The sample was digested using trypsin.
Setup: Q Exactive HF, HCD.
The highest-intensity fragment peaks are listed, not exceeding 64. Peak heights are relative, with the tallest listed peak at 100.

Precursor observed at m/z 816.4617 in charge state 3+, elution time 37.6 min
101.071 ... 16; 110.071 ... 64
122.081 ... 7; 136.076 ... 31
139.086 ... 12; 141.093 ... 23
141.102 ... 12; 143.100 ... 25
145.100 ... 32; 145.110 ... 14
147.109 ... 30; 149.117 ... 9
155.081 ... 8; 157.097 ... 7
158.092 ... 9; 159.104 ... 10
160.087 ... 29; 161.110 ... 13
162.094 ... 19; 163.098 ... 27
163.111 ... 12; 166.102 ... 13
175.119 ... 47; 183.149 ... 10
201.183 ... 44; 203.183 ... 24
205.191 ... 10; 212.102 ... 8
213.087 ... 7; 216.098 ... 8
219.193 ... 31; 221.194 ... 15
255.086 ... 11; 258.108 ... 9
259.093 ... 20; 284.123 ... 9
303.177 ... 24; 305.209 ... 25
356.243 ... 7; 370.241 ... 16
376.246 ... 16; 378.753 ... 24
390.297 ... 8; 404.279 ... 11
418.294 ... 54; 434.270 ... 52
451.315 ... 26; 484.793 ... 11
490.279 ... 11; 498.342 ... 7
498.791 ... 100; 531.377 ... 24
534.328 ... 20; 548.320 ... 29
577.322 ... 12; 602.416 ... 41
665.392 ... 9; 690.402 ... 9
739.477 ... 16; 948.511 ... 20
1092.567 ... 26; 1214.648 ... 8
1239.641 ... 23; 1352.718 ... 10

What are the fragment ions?
175.119: y1 | 665.392: y5 | 948.511: y8 | 1092.567: y10 | 1239.641: y11 | 1352.718: y12 | 418.294: b1 | 531.377: b2 | 602.416: b3 | 739.477: b4 | 370.241: b4++ | 434.270: b5++ | 498.791: b6++ | 548.320: b7++ | 158.092: y1-NH3 | 490.279: b6-NH3++ | 390.297: a1 | 155.081: int PG | 258.108: int QE | 284.123: int PGE | 101.071: imm(Q) | 110.071: imm(H) | 136.076: imm(Y) | 305.209: intact tag

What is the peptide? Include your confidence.
[+304.2054]-LIAHQEVIFGSPGEIYTLR
Match confidence: 99%

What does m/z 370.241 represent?
Peak at m/z 370.241, assigned b4++: the first 4 residues (LIAH), charge 2+.